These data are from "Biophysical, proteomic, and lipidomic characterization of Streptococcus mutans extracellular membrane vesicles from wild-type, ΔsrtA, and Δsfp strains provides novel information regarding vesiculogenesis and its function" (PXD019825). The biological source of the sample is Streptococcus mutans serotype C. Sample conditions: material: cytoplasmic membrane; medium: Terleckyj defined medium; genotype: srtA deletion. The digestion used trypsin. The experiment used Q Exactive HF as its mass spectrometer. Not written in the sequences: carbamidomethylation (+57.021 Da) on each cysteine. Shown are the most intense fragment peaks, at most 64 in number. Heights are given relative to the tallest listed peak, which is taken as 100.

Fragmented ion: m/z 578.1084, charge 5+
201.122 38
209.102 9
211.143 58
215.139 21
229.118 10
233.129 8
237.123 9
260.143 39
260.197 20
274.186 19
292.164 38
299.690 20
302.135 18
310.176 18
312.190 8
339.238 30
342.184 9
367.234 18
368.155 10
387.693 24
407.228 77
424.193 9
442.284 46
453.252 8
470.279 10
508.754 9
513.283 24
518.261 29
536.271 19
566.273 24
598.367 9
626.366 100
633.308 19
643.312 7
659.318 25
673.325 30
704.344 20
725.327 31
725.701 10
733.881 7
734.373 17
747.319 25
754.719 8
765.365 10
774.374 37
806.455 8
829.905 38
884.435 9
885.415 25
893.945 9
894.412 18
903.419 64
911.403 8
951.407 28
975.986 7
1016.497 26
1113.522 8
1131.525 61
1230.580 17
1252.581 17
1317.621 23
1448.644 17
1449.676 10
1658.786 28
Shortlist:
1. GVMKPIPTLYKPLMSVDIETHEPYK - very high, 99%
Modifications: none; Theoretical neutral mass: 2885.5071 Da; Taxon: Streptococcus mutans; Measured neutral mass: 2885.506 Da
Identified fragments:
- 310.176: y2
- 407.228: y3
- 536.271: y4
- 673.325: y5
- 774.374: y6
- 387.693: y6++
- 903.419: y7
- 1016.497: y8
- 508.754: y8++
- 1131.525: y9
- 566.273: y9++
- 1230.580: y10
- 1317.621: y11
- 659.318: y11++
- 1448.644: y12
- 1658.786: y14
- 829.905: y14++
- 893.945: y15++
- 513.283: b5
- 626.366: b6
- 292.164: y2-H2O
- 518.261: y4-H2O
- 885.415: y7-H2O
- 1113.522: y9-H2O
- 806.455: b8-H2O
- 260.143: a3
- 598.367: a6
- 201.122: internal-DI-CO
- 211.143: internal-PI
- 215.139: internal-TL
- 229.118: internal-DI
- 302.135: internal-SVD
- 312.190: internal-IPT
- 339.238: internal-KPI
- 342.184: internal-PLM
- 368.155: internal-ETH
- 470.279: internal-MKPI
- 643.312: internal-PLMSVD